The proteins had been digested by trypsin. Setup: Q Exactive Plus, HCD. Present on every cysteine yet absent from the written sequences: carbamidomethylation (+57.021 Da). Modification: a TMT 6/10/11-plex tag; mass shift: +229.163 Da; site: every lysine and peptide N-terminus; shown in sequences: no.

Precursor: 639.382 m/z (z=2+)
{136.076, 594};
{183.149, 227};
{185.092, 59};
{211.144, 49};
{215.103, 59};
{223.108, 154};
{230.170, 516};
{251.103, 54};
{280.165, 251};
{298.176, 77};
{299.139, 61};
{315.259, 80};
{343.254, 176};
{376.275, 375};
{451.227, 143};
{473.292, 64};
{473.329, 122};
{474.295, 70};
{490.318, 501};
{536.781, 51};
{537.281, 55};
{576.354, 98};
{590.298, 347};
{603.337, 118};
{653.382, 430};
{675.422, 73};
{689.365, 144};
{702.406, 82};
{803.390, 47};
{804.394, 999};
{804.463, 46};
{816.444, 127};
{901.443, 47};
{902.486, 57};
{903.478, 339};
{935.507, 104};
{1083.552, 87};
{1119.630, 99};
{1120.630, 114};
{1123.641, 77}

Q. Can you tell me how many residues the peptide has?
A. It contains 7 residues.

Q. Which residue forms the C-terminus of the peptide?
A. Lysine, symbol K.

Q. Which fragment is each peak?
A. 376.28 = y1 +K | 576.35 = y3 +AE | 675.42 = y4 +V | 804.46 = y5 +E | 935.51 = y6 +M | 343.25 = b1 +L | 474.30 = b2 +M | 603.34 = b3 +E | 702.41 = b4 +V | 902.49 = b6 +AE | 315.26 = a1 | 230.17 = whole tag

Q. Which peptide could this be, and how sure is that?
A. LMEVAEK
How sure: 0.98
Looks chimeric with: STGDVDPISYYNK, 3+, precursor 639.67. Ions: 490.32 = y2 | 590.30 = b4 | 653.38 = y3 | 689.37 = b5 | 804.39 = b6 | 816.44 = y4 | 901.44 = b7 | 903.48 = y5